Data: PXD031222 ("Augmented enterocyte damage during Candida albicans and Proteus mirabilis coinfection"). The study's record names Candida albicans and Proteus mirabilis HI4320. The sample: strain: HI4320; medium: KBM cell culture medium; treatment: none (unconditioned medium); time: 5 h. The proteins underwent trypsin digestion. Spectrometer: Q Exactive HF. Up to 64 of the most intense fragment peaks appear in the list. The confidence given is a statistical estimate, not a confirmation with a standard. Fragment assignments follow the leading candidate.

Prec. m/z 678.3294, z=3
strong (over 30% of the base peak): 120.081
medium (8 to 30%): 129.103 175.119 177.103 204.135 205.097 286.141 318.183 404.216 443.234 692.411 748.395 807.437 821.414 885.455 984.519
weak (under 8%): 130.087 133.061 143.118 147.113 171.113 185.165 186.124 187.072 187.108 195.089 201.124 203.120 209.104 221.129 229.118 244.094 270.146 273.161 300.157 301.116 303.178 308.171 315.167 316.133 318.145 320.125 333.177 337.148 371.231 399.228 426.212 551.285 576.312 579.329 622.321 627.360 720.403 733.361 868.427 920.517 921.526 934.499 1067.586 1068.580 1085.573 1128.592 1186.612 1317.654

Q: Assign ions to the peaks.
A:
immonium F	120.08
y1-H2O	129.10
y1-NH3	130.09
internal LG-CO	143.12
y1	147.11
internal LG	171.11
a2	177.10
y2-H2O	186.12
internal AD	187.07
y2-NH3	187.11
internal GH	195.09
y2	204.14
b2	205.10
internal DQ	244.09
internal GDQ	301.12
internal LGH	308.17
y3-H2O	315.17
b3	320.13
y3	333.18
y4	404.22
y5	551.29
y6	622.32
y7-NH3	733.36
y8	821.41
y9	934.50
y11	1128.59

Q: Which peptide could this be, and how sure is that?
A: FGDQGADTLGHIAQAFAEGK
Match confidence: 0.99
Another precursor seems to contribute: FGIVEGLMTTVHATTATQR [z=3] - y1 175.12, y2 303.18, b3 318.18, y5 576.31, y7 748.40, y8 885.46, y9 984.52, y10 1085.57, y12 1317.65